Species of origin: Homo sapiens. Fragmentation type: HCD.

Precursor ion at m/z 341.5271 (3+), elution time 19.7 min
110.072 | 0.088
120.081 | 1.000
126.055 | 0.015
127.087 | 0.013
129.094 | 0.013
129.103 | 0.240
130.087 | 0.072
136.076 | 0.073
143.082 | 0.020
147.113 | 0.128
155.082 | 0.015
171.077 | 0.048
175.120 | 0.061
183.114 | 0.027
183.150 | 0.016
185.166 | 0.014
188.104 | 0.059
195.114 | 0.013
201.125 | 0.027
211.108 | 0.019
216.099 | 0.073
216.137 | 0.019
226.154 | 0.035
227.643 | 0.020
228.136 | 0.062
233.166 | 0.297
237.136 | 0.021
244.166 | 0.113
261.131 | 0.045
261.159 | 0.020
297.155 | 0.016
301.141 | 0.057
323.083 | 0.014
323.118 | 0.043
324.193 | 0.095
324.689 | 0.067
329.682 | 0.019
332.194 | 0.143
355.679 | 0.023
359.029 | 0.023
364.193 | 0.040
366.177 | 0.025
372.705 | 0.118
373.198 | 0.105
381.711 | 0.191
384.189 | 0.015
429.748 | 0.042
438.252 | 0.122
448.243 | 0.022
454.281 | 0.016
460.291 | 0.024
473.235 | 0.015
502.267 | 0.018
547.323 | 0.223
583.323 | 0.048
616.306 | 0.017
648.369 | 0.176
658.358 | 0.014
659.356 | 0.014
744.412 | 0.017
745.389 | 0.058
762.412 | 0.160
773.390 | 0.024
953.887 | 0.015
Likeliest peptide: FINTSKGQK - 99%
Elemental formula: C45H75N13O14
Error: +3.7 ppm
Intensity explained: 72%
Organism: Homo sapiens
Order not fixed by the main ion series: G7-Q8
Assignments: 120.081 immonium F, 129.103 y1-H2O, 130.087 y1-NH3, 147.113 y1, 188.104 internal-NT-CO, 216.099 internal-NT, 216.137 internal-SK, 228.136 internal-IN, 233.166 a2, 261.159 b2, 324.689 y6^2, 332.194 y3, 372.705 y7-H2O^2, 373.198 y7-NH3^2, 381.711 y7^2, 438.252 y8^2, 460.291 y4, 547.323 y5, 648.369 y6, 745.389 y7-NH3, 762.412 y7